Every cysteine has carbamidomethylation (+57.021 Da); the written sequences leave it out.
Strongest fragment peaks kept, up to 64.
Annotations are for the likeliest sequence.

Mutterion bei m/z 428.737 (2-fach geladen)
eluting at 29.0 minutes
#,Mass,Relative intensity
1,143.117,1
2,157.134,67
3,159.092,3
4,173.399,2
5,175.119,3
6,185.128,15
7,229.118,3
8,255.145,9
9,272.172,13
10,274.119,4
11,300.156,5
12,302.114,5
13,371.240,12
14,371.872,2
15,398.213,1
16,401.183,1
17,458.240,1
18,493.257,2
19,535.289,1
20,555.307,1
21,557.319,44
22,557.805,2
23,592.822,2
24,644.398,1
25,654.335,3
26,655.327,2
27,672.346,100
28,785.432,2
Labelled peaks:
ion	m/z
y1 +R	175.119
y2 +P	272.172
y3 +V	371.240
y4 +W	557.319
y5 +D	672.346
y6 +I	785.432
b2 +AI	185.128
b3 +D	300.156
y2-NH3	255.145
y5-H2O	654.335
a2	157.134
int ID	229.118
int DW-CO	274.119
int DW	302.114
int DWV	401.183
immonium W	159.092
Top hit: AIDWVPR
Assignment confidence: near certain, 99%
PTMs: none; Explained intensity: 94%; Backbone bonds with an ion: 6 of 6; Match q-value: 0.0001; Source protein: RNA polymerase sigma-D factor (sigD, A0A0D8FVY2); Location: 95-101; Species: Ferrimicrobium acidiphilum

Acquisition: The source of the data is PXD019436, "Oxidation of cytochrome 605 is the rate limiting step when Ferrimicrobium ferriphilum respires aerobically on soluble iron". Taxon: Ferrimicrobium acidiphilum DSM 19497. The sample: run type: fraction series; strain: DSM 19497; material: cells; fraction: basic reverse phase fraction 10. The peptides come from proteins digested with trypsin. For these measurements the instrument was Orbitrap Fusion and fragmentation was done by HCD.